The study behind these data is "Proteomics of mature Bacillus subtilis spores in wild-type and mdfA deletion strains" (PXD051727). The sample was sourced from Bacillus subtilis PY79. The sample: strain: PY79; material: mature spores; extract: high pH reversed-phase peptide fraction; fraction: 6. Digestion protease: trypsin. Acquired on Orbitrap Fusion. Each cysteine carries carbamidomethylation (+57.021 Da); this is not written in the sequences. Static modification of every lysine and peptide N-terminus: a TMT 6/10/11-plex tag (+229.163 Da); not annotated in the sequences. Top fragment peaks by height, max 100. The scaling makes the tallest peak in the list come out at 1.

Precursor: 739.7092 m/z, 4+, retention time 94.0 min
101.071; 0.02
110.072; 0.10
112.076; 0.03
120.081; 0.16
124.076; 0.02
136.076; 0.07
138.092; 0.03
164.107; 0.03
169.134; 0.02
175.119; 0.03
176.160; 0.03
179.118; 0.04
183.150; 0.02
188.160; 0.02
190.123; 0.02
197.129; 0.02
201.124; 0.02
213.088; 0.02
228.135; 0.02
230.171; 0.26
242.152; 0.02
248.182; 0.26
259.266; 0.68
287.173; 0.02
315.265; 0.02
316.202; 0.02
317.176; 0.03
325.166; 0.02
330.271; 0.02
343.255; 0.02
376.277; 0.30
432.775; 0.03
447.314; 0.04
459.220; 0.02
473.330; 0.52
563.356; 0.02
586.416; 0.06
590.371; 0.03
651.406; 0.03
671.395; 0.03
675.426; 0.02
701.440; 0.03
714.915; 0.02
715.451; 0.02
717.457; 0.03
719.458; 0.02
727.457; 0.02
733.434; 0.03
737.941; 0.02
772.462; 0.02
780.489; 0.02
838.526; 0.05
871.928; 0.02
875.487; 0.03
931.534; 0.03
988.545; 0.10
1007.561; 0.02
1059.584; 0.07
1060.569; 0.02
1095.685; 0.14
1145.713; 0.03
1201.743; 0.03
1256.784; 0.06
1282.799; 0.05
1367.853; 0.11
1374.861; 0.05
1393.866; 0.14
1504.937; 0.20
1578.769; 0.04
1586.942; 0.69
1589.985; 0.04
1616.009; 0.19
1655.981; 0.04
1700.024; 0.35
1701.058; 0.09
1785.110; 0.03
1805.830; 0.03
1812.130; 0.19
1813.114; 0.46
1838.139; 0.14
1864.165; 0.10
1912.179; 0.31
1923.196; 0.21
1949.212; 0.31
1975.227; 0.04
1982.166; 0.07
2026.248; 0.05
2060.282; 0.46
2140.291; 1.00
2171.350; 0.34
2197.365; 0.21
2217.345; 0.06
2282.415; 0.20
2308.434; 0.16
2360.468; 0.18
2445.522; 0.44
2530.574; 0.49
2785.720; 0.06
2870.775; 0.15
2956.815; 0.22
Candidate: KAETEKPDLIVLDVMLPK (90%)
Modified residues: only the fixed ones; Elemental formula: C124[13C]16H239N25[15N]4O36S; Calculated monoisotopic mass: 2954.7901 Da; Explained intensity: 35%; Source protein: Alkaline phosphatase synthesis transcriptional regulatory protein PhoP (phoP, P13792); Organism: Bacillus subtilis; Observed mass: 2954.808 Da; Order not shown by the fragments: K1-K6, P7-D8, L12-D13
Assignments: {"230.171": "whole tag", "376.277": "y1", "473.330": "y2", "563.356": "y8-H2O^2", "586.416": "y3", "651.406": "int PDLIVL", "717.457": "y4", "727.457": "b7-H2O^2", "1256.784": "y9", "1374.861": "b6", "1586.942": "b8", "1700.024": "b9", "1785.110": "a10", "1813.114": "b10", "1912.179": "b11", "2140.291": "b13"}